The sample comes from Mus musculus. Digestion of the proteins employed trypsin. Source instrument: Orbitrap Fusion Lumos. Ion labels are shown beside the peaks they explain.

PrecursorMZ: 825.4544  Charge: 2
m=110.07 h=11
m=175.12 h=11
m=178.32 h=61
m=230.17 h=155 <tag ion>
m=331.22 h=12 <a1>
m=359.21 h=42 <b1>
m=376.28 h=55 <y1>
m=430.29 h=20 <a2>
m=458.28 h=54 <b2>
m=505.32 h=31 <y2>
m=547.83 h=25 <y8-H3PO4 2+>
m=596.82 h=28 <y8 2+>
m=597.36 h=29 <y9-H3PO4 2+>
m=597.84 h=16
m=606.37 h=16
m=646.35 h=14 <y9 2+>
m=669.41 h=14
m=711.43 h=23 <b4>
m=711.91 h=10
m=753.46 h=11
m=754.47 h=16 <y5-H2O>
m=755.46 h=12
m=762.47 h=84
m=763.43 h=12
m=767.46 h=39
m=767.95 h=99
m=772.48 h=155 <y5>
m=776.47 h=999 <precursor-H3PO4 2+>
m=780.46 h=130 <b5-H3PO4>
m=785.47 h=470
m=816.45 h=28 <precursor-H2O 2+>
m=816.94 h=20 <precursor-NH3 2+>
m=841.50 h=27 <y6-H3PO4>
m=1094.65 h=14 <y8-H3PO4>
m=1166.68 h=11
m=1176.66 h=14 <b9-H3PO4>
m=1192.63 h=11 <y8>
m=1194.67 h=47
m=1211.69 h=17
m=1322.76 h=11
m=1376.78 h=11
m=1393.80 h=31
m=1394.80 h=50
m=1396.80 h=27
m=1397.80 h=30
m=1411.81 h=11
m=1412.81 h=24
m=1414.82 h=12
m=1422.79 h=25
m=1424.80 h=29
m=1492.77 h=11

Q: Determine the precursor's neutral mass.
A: 1648.894 Da, which is the difference m/z − 1.00728 multiplied by 2.

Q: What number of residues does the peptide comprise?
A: Residue count: 10.

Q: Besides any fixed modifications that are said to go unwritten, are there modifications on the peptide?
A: Yes, modified as follows: a TMT 6/10/11-plex tag on the N-terminus, phosphorylation on S5 and a TMT 6/10/11-plex tag on K10.

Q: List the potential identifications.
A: (tmt)-EVPRS(ph)PGIEK(tmt)
Reliability: almost certain, 99%
Could also be: n/a